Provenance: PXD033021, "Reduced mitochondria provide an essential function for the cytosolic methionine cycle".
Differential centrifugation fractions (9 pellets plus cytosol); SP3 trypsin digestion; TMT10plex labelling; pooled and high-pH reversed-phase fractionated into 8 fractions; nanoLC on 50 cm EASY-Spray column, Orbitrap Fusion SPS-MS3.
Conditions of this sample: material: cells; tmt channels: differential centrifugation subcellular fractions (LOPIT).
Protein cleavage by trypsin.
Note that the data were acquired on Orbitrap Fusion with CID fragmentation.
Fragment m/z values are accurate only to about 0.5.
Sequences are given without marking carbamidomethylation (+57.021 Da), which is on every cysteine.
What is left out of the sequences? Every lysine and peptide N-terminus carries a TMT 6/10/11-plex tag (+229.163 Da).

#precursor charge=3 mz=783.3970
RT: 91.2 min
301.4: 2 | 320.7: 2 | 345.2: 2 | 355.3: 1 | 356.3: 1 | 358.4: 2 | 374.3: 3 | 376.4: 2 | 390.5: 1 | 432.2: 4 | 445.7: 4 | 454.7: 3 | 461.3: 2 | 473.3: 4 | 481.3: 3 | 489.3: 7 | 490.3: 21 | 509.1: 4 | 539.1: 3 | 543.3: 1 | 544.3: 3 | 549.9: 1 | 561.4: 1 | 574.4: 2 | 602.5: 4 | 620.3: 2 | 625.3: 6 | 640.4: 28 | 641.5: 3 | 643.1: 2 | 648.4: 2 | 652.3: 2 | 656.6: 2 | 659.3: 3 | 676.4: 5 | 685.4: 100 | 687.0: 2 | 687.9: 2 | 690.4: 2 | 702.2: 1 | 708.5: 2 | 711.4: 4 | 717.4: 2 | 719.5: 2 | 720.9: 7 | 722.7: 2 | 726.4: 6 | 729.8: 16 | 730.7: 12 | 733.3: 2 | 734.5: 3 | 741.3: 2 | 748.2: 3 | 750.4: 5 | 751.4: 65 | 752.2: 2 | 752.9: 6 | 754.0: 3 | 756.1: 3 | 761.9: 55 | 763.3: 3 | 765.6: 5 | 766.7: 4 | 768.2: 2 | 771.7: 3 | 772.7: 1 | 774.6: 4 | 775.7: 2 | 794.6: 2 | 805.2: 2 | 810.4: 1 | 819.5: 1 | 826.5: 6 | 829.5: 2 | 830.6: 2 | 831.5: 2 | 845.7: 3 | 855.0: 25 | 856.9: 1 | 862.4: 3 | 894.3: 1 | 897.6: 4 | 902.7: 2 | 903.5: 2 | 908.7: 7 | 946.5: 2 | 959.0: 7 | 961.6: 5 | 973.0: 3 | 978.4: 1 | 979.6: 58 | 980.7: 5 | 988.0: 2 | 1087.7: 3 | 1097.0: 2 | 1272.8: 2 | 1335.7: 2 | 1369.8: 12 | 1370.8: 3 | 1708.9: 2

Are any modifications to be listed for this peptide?
No, none.

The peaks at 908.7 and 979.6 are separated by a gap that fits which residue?
Delta = 70.9; match: alanine (A) (residue mass 71.0).

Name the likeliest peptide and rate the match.
GSPPGPGEAPPDYADAPPSALR - confident

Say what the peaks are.
y6++: 320.7
b2: 374.3
b9++: 490.3
b5: 625.3
y6: 640.4
y6 iso1: 641.5
y13++: 685.4
y7: 711.4
y14++: 720.9
b13++: 726.4
a7: 751.4
b14++: 761.9
y8: 826.5
b16++: 855.0
y17++: 862.4
y9: 897.6
b17++: 903.5
b8: 908.7
b9-H2O: 961.6
b9: 979.6
b9 iso1: 980.7
y20++: 988.0
b21++: 1087.7
y12: 1272.8
y13: 1369.8
y13 iso1: 1370.8
b16: 1708.9

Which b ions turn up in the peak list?
b2, b5, b8, b9, b13, b14, b16, b17 and b21.

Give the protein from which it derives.
VPS13-like middle region domain-containing protein (PAPYR_8520, A0ABQ8UDX8), residues 1175 to 1196.

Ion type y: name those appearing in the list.
y6, y7, y8, y9, y12, y13, y14, y17 and y20.

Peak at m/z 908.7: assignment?
m/z 908.7 represents b8, namely the first 8 residues (GSPPGPGE), charge 1+.